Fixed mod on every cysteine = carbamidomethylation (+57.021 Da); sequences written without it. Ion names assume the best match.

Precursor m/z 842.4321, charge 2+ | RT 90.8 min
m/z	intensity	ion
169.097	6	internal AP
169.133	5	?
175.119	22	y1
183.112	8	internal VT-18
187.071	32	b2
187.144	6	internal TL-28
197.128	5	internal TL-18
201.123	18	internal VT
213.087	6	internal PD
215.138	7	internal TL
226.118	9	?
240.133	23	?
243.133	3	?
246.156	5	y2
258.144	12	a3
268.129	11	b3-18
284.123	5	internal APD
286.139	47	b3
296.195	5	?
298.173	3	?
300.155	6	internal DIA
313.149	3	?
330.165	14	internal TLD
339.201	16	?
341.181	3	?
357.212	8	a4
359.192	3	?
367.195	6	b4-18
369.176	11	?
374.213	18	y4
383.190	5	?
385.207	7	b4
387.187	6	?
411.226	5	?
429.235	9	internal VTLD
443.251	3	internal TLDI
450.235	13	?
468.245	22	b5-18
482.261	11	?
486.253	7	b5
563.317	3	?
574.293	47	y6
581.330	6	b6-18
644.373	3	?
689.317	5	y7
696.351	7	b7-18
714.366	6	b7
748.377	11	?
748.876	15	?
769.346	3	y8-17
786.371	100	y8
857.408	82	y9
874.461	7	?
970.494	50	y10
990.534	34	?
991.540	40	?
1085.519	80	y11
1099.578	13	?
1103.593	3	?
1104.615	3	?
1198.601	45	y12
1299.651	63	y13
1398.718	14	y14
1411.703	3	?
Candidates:
1. EGVVTLDIAPDAEGAAR | firm
Mods: none; Monoisotopic mass: 1682.8475 Da; Mass error: +1.3 ppm; Share of listed intensity explained: 75%; Bond coverage: 13 of 16; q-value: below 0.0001

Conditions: Organisms in this study: Alteromonas macleodii and Ruegeria pomeroyi DSS-3. The sample: strain: DSS-3; material: cells; medium: acetate. Proteins were proteolysed with trypsin. Data acquired on Orbitrap Fusion.